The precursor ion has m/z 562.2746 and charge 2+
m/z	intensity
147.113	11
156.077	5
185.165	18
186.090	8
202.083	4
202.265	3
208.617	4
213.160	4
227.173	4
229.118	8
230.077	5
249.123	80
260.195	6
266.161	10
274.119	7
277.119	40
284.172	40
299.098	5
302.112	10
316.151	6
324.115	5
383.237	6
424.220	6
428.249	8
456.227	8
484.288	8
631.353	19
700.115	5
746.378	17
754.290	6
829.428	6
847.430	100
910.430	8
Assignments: {"147.113": "y1", "284.172": "y2", "383.237": "y3", "484.288": "y4", "631.353": "y5", "746.378": "y6", "847.430": "y7", "424.220": "y7^2+", "277.119": "b2", "266.161": "y2-H2O", "829.428": "y7-H2O", "249.123": "a2"}
Call: FETDFTVHK
Chance of being right: 99%
Modifications: none | Theoretical neutral mass: 1122.5346 Da | Mass error: +0.1 ppm | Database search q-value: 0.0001 | Source protein: Spectrin alpha chain, non-erythrocytic 1 (SPTAN1, Q13813) | Precursor neutral mass: 1122.535 Da

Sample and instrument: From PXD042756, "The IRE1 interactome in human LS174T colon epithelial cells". Source organism: Homo sapiens. Experimental condition: strain: LS174T; material: colon epithelial cell line. Protease used: trypsin. Spectra from Q Exactive. Fragment peaks have been charge-reduced to 1+ wherever their charge could be determined.